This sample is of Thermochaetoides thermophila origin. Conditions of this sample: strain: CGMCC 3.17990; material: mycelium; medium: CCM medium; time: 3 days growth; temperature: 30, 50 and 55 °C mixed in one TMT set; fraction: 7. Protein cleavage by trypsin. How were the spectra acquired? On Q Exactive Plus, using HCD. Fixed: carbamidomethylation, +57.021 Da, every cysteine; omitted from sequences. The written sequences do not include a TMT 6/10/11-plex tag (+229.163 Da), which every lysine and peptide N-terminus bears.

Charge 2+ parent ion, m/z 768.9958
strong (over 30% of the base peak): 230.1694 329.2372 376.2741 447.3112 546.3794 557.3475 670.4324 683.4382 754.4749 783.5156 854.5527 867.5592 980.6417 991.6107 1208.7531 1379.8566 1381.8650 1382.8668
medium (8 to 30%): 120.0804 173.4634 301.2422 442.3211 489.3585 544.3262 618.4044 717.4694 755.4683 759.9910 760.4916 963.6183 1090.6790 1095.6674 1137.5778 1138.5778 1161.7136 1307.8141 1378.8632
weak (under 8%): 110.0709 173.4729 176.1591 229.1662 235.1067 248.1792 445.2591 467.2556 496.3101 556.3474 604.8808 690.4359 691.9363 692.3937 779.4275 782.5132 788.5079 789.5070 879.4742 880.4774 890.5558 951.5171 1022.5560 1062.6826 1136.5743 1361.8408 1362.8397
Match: VLDLIAHVAK
Match confidence: 0.99
Theoretical neutral mass: 1535.9805 Da
Backbone bonds with an ion: 9 of 9
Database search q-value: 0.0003
Protein's organism: Chaetomium thermophilum
Observed mass: 1535.977 Da
Residues whose order the peaks leave open: none
Annotated peaks: b3 557.3475 | y5 754.4749 | b6 854.5527 | y2 447.3112 | b5 783.5156 | b4 670.4324 | y4 683.4382 | y1 376.2741 | intact tag 230.1694 | y7 980.6417 | b7 991.6107 | b1 329.2372 | y3 546.3794 | y9 1208.7531 | y6 867.5592 | b8 1090.6790 | y8 1095.6674 | b2 442.3211 | a1 301.2422 | precursor-H2O++ M+1 760.4916 | precursor-H2O++ 759.9910 | b9 1161.7136 | y7-NH3 963.6183 | immonium H 110.0709 | y9++ 604.8808 | b7++ 496.3101 | a8 1062.6826
Probably mixed in: SQVFSTAADFQTAVEIK/3 at m/z 767.42, with b2 445.2591 | y2 489.3585 | b3 544.3262 | y3 618.4044 | y4 717.4694 | y5 788.5079 | b6 879.4742 | b9 1136.5743